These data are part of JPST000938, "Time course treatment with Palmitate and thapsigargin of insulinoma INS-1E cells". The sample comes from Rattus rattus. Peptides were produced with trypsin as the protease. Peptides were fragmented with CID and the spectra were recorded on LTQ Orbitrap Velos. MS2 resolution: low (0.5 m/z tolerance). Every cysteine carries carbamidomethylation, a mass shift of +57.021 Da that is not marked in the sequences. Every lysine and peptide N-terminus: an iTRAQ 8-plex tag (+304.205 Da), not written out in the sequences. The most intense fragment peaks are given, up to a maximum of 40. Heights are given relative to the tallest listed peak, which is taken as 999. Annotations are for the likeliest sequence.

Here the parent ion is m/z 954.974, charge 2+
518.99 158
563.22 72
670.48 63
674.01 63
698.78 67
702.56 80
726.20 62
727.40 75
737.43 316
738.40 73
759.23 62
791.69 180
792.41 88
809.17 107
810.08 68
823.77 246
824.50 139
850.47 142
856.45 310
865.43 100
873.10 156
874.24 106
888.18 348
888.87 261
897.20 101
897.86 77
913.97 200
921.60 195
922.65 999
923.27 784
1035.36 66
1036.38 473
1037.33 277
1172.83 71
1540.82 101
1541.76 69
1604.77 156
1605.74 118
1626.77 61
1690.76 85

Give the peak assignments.
563.22  y6
726.20  y7
873.10  y8
737.43  b1
850.47  b2
921.60  b3
1036.38  b4
674.01  b6^2
702.56  b7^2
759.23  b9^2
823.77  b10^2
888.18  b11^2
738.40  b1 M+1
874.24  y8 M+1
1037.33  b4 M+1

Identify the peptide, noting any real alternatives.
KLADM[Oxidation]YGGGEED - high

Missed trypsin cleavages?
1, located after K1.